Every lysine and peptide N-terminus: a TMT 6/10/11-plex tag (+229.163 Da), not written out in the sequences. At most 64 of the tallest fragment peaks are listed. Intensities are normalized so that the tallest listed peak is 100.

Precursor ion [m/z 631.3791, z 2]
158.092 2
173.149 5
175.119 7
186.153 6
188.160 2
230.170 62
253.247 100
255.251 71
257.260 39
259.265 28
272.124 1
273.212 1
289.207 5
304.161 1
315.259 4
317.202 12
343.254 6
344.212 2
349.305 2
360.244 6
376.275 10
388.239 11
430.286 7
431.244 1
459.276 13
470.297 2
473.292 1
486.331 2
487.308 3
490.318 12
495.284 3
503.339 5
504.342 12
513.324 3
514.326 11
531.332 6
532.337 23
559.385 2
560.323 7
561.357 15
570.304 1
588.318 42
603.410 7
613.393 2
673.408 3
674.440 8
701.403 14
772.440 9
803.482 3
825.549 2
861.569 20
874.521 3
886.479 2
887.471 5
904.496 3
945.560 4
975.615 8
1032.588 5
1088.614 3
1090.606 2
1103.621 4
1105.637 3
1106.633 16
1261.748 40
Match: SAAEIANK
Match probability: 0.99
Modifications: only the fixed ones | Molecular formula: C49[13C]8H98N12[15N]2O17 | Theoretical neutral mass: 1260.7443 Da | Error: -0.6 ppm | Matched intensity: 40% | Protein: ERBB-3 BINDING PROTEIN 1 (KIW84_056729, A0A9D4X406) | Protein positions: 24-31 | Organism: Pisum sativum
Labelled peaks: 376.275 [y1], 490.318 [y2], 561.357 [y3], 674.440 [y4], 803.482 [y5], 874.521 [y6], 945.560 [y7], 317.202 [b1], 388.239 [b2], 459.276 [b3], 588.318 [b4], 701.403 [b5], 772.440 [b6], 886.479 [b7], 473.292 [y2-NH3], 570.304 [b4-H2O], 289.207 [a1], 360.244 [a2], 560.323 [a4], 673.408 [a5], 1261.748 [parent], 272.124 [internal-AAE], 230.170 [cleaved tag]

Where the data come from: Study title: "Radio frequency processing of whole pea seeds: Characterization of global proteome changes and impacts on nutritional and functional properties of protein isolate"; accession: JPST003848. Species: Lathyrus oleraceus subsp. oleraceus. The sample: material: seed protein isolate. The proteins underwent trypsin digestion. The data come from Q Exactive.